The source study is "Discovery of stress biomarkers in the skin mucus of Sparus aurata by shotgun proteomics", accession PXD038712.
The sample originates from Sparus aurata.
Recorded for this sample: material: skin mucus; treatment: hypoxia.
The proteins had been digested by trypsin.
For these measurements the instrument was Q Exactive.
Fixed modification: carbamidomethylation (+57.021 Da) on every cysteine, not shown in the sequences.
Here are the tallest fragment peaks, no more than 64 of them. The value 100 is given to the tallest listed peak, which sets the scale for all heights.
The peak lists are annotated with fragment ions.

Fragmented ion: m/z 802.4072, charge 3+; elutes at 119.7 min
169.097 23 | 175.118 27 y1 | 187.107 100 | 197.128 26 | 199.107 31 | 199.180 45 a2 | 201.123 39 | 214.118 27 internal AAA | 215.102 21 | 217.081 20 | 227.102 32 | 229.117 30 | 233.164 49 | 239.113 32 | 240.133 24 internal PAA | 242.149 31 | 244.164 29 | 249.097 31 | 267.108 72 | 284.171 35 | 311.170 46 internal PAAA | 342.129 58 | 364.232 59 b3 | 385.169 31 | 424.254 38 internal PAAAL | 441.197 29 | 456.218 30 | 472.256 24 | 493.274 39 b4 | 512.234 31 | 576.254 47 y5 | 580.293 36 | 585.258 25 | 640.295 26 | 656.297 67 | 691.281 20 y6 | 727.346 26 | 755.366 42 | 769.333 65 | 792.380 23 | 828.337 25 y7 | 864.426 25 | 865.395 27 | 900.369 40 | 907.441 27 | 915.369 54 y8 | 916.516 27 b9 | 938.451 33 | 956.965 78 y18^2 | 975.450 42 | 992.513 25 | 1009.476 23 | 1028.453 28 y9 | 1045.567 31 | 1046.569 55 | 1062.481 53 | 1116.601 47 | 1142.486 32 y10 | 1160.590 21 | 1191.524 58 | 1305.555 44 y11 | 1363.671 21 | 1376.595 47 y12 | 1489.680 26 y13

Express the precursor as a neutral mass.
Computed: 2404.200 Da. Method: (m/z − 1.00728) × 3.

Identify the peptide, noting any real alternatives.
1. LIHEPAAALLAYNISHDCPSGR [very strong, 99%]

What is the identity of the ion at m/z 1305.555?
What appears at m/z 1305.555 is y11, namely the last 11 residues (YNISHDCPSGR), charge 1+.

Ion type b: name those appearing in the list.
b3, b4 and b9.